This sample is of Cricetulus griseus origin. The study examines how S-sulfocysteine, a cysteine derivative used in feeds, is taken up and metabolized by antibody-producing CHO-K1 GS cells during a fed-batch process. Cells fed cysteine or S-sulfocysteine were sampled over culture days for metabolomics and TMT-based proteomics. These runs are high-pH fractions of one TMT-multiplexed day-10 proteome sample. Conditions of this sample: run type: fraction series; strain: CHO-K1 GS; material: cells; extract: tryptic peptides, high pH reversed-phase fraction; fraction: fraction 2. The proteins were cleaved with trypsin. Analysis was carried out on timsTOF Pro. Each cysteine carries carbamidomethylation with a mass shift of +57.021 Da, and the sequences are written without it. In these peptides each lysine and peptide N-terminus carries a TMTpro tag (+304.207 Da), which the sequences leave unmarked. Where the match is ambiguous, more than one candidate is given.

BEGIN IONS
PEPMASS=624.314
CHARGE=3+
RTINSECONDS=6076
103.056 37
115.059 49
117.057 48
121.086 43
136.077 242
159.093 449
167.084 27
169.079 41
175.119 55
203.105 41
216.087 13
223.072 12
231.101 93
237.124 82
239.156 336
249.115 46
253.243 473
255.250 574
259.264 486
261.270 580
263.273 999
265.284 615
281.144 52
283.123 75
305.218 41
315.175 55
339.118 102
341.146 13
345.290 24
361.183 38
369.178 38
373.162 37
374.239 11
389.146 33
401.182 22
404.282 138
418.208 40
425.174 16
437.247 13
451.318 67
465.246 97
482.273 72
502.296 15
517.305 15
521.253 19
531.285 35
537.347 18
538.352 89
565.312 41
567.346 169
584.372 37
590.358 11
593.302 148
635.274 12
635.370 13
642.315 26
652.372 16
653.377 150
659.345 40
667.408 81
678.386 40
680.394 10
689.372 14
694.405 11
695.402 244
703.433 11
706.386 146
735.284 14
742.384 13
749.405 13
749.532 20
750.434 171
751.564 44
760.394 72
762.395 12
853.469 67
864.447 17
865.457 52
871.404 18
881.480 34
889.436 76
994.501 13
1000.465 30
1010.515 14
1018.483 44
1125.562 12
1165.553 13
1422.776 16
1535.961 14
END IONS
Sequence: CQLFEETQIGGER
Match confidence: fairly confident
PTMs: only the fixed ones; Elemental formula: C73[13C]7H128N20[15N]2O27S; Bonds covered: 11 of 12; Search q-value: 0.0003; Neutral mass: 1869.920 Da
Peak labels: {"175.119": "y1", "361.183": "y3", "401.182": "y4-17", "418.208": "y4", "437.247": "a1", "465.246": "b1", "531.285": "y5", "565.312": "a2", "593.302": "b2", "642.315": "y6-17", "659.345": "y6", "678.386": "a3", "689.372": "b3-17", "706.386": "b3", "742.384": "y7-18", "760.394": "y7", "853.469": "b4", "889.436": "y8", "1000.465": "y9-18", "1018.483": "y9", "1165.553": "y10"}